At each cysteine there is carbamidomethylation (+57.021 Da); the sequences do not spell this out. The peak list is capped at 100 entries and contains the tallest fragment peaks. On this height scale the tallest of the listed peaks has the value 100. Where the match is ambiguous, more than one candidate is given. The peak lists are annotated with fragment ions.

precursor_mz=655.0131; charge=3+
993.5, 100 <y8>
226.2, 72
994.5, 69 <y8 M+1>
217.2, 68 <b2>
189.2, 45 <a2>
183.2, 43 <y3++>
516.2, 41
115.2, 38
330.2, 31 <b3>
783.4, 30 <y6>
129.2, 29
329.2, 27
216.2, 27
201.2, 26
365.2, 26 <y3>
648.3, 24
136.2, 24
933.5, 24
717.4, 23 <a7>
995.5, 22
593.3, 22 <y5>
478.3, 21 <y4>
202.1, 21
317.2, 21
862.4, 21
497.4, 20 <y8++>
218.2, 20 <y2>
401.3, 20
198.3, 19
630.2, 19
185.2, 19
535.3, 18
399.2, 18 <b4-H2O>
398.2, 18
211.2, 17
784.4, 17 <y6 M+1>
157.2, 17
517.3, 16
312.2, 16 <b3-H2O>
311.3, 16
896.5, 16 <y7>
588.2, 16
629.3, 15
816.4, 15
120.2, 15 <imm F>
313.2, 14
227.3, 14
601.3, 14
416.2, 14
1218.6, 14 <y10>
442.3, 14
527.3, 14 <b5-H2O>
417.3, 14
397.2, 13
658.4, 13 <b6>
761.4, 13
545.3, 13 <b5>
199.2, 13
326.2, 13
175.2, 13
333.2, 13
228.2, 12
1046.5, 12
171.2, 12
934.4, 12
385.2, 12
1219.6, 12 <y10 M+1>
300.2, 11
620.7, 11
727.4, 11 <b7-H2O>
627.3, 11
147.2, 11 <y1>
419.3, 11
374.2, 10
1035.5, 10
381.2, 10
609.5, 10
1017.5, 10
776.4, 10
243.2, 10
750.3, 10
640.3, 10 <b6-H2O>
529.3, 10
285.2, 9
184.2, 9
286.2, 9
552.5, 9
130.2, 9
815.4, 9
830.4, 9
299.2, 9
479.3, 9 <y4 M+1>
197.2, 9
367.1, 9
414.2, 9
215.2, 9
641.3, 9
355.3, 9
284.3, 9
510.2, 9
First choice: SELSQLSPQPLW(+3.99)DIFAK
Est. probability: 90%
Alternatives: nothing close
PTMs: oxidation to kynurenine on W12; Formula: C90H139N21O28; Theoretical neutral mass: 1962.0098 Da; Observed mass: 1962.017 Da; Order taken from the database: S1-E2, S4-Q5, P8-Q9

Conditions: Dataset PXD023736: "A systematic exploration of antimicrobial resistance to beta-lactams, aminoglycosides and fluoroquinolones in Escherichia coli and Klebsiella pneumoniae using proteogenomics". Sample: Escherichia coli. Sample details: material: cell pellet; medium: Mueller-Hinton II broth; time: overnight culture. The digesting enzyme was trypsin. Which instrument and fragmentation? Orbitrap Fusion Lumos and HCD. Fragment m/z values are accurate only to about 0.5.